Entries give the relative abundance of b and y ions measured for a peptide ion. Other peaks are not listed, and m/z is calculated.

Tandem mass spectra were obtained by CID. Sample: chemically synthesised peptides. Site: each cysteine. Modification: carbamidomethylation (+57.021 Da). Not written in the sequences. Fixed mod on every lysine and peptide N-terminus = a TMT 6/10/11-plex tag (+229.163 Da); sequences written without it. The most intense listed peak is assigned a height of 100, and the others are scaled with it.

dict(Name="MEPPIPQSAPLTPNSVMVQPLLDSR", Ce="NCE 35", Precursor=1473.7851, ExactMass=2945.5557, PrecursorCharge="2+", msms=[(490.253, 61, "b2"), (587.306, 12, "b3"), (684.359, 9, "b4"), (700.399, 40, "y6"), (778.909, 1, "y14++"), (797.443, 95, "b5"), (828.457, 9, "y7"), (883.977, 3, "y16++"), (927.526, 9, "y8"), (1022.554, 11, "b7"), (1058.566, 24, "y9"), (1075.567, 8, "y20++"), (1109.586, 17, "b8"), (1157.635, 12, "y10"), (1180.623, 47, "b9"), (1244.667, 5, "y11"), (1277.676, 3, "b10"), (1358.710, 1, "y12"), (1390.760, 11, "b11"), (1455.762, 77, "y13"), (1491.808, 12, "b12"), (1556.810, 21, "y14"), (1669.894, 3, "y15"), (1702.904, 4, "b14"), (1766.947, 100, "y16"), (1789.936, 3, "b15"), (1837.984, 13, "y17"), (1889.004, 12, "b16"), (1925.016, 13, "y18")])

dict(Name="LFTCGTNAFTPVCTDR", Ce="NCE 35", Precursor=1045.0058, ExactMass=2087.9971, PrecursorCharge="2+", msms=[(343.254, 19, "b1"), (490.323, 28, "b2"), (498.234, 1, "y8++"), (533.753, 6, "y9++"), (551.224, 9, "y4"), (590.774, 5, "y10++"), (591.370, 21, "b3"), (641.298, 3, "y11++"), (650.293, 6, "y5"), (669.809, 18, "y12++"), (747.345, 46, "y6"), (749.824, 3, "y13++"), (751.401, 9, "b4"), (800.348, 9, "y14++"), (808.422, 14, "b5"), (848.393, 21, "y7"), (873.882, 1, "y15++"), (909.470, 14, "b6"), (995.461, 62, "y8"), (1023.513, 100, "b7"), (1066.499, 15, "y9"), (1094.550, 29, "b8"), (1180.542, 5, "y10"), (1241.619, 35, "b9"), (1281.589, 12, "y11"), (1338.611, 17, "y12"), (1342.666, 36, "b10"), (1439.719, 4, "b11"), (1498.641, 5, "y13"), (1538.787, 9, "b12"), (1599.689, 13, "y14"), (1746.757, 21, "y15"), (1914.893, 23, "b15")])

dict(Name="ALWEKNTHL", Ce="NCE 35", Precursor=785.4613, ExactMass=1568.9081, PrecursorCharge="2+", msms=[(269.161, 3, "y2"), (301.207, 9, "b1"), (370.208, 1, "y3"), (414.291, 13, "b2"), (484.251, 2, "y4"), (543.839, 4, "b5++"), (578.819, 2, "y7++"), (600.371, 17, "b3"), (600.861, 7, "b6++"), (635.361, 4, "y8++"), (651.385, 33, "b7++"), (719.914, 61, "b8++"), (729.413, 100, "b4"), (841.509, 17, "y5"), (970.552, 11, "y6"), (1086.671, 5, "b5"), (1156.631, 18, "y7"), (1200.714, 6, "b6"), (1269.715, 10, "y8"), (1301.762, 7, "b7")])

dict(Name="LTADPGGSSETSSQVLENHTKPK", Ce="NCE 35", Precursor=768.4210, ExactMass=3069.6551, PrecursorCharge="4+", msms=[(343.254, 3, "b1"), (376.276, 2, "y1"), (394.917, 2, "y6+++"), (415.797, 4, "y3++"), (444.302, 2, "b2"), (466.321, 11, "y4++"), (473.328, 24, "y2"), (475.626, 2, "y8+++"), (515.339, 5, "b3"), (534.850, 10, "y5++"), (551.335, 2, "y10+++"), (580.345, 6, "y11+++"), (591.872, 16, "y6++"), (609.356, 8, "y12+++"), (630.366, 63, "b4"), (643.039, 14, "y13+++"), (656.393, 22, "y7++"), (686.053, 5, "y14+++"), (712.935, 44, "y8++"), (715.063, 11, "y15+++"), (727.419, 4, "b5"), (744.074, 3, "y16+++"), (762.469, 8, "y9++"), (784.440, 9, "b6"), (814.439, 100, "y19+++"), (826.498, 12, "y10++"), (830.586, 2, "y3"), (841.462, 8, "b7"), (852.782, 4, "y20+++"), (866.785, 25, "b21+++"), (870.014, 23, "y11++"), (899.136, 2, "b22+++"), (910.143, 5, "y22+++"), (913.530, 33, "y12++"), (928.494, 11, "b8"), (931.634, 1, "y4"), (964.054, 28, "y13++"), (1015.526, 2, "b9"), (1028.576, 8, "y14++"), (1070.521, 4, "b19++"), (1072.092, 3, "y15++"), (1121.045, 4, "b20++"), (1144.568, 7, "b10"), (1172.629, 1, "y18++"), (1245.616, 3, "b11")])

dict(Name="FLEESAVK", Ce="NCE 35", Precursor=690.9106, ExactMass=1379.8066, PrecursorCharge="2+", msms=[(376.276, 88, "y1"), (377.239, 82, "b1"), (446.253, 1, "y6++"), (475.344, 47, "y2"), (490.323, 46, "b2"), (546.381, 33, "y3"), (619.365, 85, "b3"), (633.413, 88, "y4"), (748.408, 66, "b4"), (762.456, 72, "y5"), (835.440, 32, "b5"), (891.498, 65, "y6"), (906.477, 48, "b6"), (1004.583, 74, "y7"), (1005.545, 100, "b7")])

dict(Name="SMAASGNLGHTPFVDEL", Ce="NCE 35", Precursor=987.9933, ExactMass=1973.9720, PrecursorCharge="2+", msms=[(317.202, 4, "b1"), (448.243, 4, "b2"), (475.240, 3, "y4"), (479.237, 1, "y8++"), (507.748, 8, "y9++"), (519.280, 13, "b3"), (564.290, 4, "y10++"), (578.293, 21, "b10++"), (590.317, 19, "b4"), (621.312, 1, "y11++"), (628.816, 71, "b11++"), (649.822, 2, "y12++"), (677.349, 9, "b5"), (693.338, 9, "y13++"), (719.361, 89, "y6"), (728.857, 3, "y14++"), (734.370, 13, "b6"), (750.877, 48, "b13++"), (764.376, 2, "y15++"), (800.411, 56, "b14++"), (820.409, 38, "y7"), (829.896, 10, "y16++"), (848.413, 66, "b7"), (857.925, 72, "b15++"), (922.446, 82, "b16++"), (957.468, 60, "y8"), (961.497, 37, "b8"), (1014.489, 8, "y9"), (1018.519, 43, "b9"), (1127.573, 13, "y10"), (1155.578, 61, "b10"), (1241.616, 7, "y11"), (1256.625, 100, "b11"), (1298.638, 3, "y12"), (1353.678, 2, "b12"), (1385.670, 11, "y13"), (1456.707, 3, "y14"), (1527.744, 3, "y15")])

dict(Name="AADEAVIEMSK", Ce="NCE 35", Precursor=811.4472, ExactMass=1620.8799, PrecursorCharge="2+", msms=[(301.207, 6, "b1"), (372.244, 5, "b2"), (376.276, 55, "y1"), (463.308, 10, "y2"), (487.271, 100, "b3"), (594.348, 36, "y3"), (616.314, 39, "b4"), (661.347, 13, "y10++"), (687.351, 33, "b5"), (723.391, 50, "y4"), (786.419, 72, "b6"), (836.475, 38, "y5"), (899.504, 26, "b7"), (935.543, 16, "y6"), (1006.580, 35, "y7"), (1028.546, 29, "b8"), (1135.623, 69, "y8"), (1159.587, 10, "b9"), (1246.619, 10, "b10"), (1250.650, 22, "y9"), (1321.687, 15, "y10")])

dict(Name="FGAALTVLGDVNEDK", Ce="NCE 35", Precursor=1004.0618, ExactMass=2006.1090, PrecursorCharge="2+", msms=[(376.276, 96, "y1"), (377.239, 30, "b1"), (434.260, 17, "b2"), (491.303, 19, "y2"), (503.256, 2, "y7++"), (505.297, 37, "b3"), (576.334, 67, "b4"), (620.345, 19, "y3"), (659.856, 15, "y10++"), (689.418, 65, "b5"), (716.398, 17, "y11++"), (734.388, 30, "y4"), (751.917, 7, "y12++"), (787.435, 7, "y13++"), (790.466, 67, "b6"), (815.946, 11, "y14++"), (833.457, 94, "y5"), (889.534, 81, "b7"), (948.484, 41, "y6"), (1059.640, 24, "b9"), (1118.589, 100, "y8"), (1174.667, 63, "b10"), (1217.657, 50, "y9"), (1273.735, 20, "b11"), (1318.705, 61, "y10"), (1387.778, 17, "b12"), (1431.789, 28, "y11"), (1502.826, 19, "y12"), (1516.821, 13, "b13"), (1573.864, 6, "y13"), (1630.885, 30, "y14"), (1631.848, 65, "b14")])